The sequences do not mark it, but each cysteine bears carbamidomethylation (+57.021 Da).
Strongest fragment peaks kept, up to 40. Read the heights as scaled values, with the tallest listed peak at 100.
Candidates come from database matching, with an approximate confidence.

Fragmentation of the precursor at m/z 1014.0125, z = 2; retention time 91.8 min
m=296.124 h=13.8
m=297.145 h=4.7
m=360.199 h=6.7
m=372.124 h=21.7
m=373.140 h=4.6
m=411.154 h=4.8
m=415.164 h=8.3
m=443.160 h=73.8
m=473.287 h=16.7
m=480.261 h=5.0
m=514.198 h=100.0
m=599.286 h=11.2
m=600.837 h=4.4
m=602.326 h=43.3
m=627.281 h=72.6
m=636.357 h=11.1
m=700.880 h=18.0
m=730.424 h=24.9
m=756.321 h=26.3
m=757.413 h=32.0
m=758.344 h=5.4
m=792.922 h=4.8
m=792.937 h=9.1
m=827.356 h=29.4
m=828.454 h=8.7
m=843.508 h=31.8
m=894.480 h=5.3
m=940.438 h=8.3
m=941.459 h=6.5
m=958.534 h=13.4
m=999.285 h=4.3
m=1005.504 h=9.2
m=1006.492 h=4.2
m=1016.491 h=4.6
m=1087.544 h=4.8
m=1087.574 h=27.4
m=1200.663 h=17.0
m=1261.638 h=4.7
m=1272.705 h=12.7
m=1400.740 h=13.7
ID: (pyro)-QEMAAIEALEDIKELNAR
Match confidence: 0.99
Mass error: +3.1 ppm
Bond coverage: 13 of 17
Observed mass: 2026.010 Da
Fragment ions: y3 360.199, y4 473.287, y5 602.326, y6 730.424, y7 843.508, y8 958.534, y9 1087.574, y10 1200.663, y10++ 600.837, y11++ 636.357, y12 1400.740, y12++ 700.880, y13++ 757.413, y14++ 792.937, y15++ 828.454, b3 372.124, b4 443.160, b5 514.198, b6 627.281, b7 756.321, b8 827.356, b9 940.438, a4 415.164, a6 599.286, prec-NH3++ 1005.504

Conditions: Sample species: Adineta vaga. Enzyme used for proteolysis: trypsin. Source instrument: timsTOF Pro.